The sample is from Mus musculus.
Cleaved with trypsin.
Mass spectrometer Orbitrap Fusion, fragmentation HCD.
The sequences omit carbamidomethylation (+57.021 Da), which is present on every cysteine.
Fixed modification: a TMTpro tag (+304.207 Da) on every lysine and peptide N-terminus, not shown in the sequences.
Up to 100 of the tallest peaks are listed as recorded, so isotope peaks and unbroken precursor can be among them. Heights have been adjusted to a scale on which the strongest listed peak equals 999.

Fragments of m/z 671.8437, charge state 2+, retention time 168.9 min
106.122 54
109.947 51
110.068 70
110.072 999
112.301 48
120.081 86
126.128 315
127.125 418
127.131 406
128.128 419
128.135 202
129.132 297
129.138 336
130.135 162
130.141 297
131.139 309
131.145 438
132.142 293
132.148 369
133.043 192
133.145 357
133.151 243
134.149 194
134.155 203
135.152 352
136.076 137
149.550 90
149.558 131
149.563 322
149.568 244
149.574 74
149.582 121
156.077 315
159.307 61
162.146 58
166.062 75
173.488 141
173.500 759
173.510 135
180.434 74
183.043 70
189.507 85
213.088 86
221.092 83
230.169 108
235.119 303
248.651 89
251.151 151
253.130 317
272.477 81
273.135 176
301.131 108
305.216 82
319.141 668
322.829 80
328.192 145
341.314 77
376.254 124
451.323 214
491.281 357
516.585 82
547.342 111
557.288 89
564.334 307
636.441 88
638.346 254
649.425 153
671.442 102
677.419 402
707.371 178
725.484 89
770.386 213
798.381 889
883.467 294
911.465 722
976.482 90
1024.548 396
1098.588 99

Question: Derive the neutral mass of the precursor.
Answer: Using (m/z − 1.00728) × 2, the mass is 1341.673 Da.

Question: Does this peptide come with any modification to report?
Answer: No.

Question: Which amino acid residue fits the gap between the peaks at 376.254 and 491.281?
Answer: The gap amounts to 115.027; the matching residue is aspartate (D) at residue mass 115.027.

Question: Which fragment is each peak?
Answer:
319.141: y2
376.254: b1
491.281: b2
638.346: b3
798.381: b4
911.465: b5
1024.548: b6
301.131: y2-H2O
770.386: a4
883.467: a5
110.072: immonium H
120.081: immonium F
133.043: immonium C(cam)
136.076: immonium Y
305.216: tag ion
126.128: reporter
127.125: reporter
127.131: reporter
128.128: reporter
128.135: reporter
129.132: reporter
129.138: reporter
130.135: reporter
130.141: reporter
131.139: reporter
131.145: reporter
132.142: reporter
132.148: reporter
133.145: reporter
133.151: reporter
134.149: reporter
134.155: reporter
135.152: reporter

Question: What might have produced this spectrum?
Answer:
* ADFCIIHY - 98%

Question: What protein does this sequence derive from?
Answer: Myosin-10 (Myh10, Q61879), residues 573 to 580 (other genes whose proteins hold it: 1).